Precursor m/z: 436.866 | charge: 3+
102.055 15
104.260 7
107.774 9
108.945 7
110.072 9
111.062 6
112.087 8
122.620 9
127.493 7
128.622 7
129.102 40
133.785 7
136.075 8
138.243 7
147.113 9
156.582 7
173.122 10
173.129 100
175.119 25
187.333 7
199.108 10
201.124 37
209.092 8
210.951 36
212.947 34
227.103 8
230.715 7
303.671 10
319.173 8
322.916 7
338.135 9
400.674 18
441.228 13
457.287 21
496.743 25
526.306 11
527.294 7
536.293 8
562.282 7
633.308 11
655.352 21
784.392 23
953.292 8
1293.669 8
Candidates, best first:
#1 SLEPEES(ph)PGKR [99%]
Cleavages seen: 3 of 10
From protein: PHD finger protein 20 (PHF20, Q9BVI0)
Protein positions: 482-492
Measured neutral mass: 1307.576 Da
Order not shown by the fragments: S1-L2, E3-S7, P8-K10
Labelled peaks:
102.055 15 Imm-E
104.260 7 unknown
107.774 9 unknown
108.945 7 unknown
110.072 9 unknown
111.062 6 unknown
112.087 8 Imm-R-17
122.620 9 unknown
127.493 7 unknown
128.622 7 unknown
129.102 40 unknown
133.785 7 unknown
136.075 8 unknown
138.243 7 unknown
147.113 9 unknown
156.582 7 unknown
173.122 10 unknown
173.129 100 a2
175.119 25 y1
187.333 7 unknown
199.108 10 unknown
201.124 37 b2
209.092 8 unknown
210.951 36 unknown
212.947 34 unknown
227.103 8 unknown
230.715 7 unknown
303.671 10 unknown
319.173 8 unknown
322.916 7 unknown
338.135 9 unknown
400.674 18 unknown
441.228 13 y8-98^2+
457.287 21 y4
496.743 25 unknown
526.306 11 y5-98
527.294 7 unknown
536.293 8 unknown
562.282 7 y10-98^2+
633.308 11 unknown
655.352 21 y6-98
784.392 23 y7-98
953.292 8 unknown
1293.669 8 unknown

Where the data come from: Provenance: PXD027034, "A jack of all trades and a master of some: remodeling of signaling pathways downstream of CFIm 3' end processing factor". Sample source (organism): Homo sapiens. Conditions of this sample: material: cultured cells (cell line). Note that the instrument was Q Exactive HF.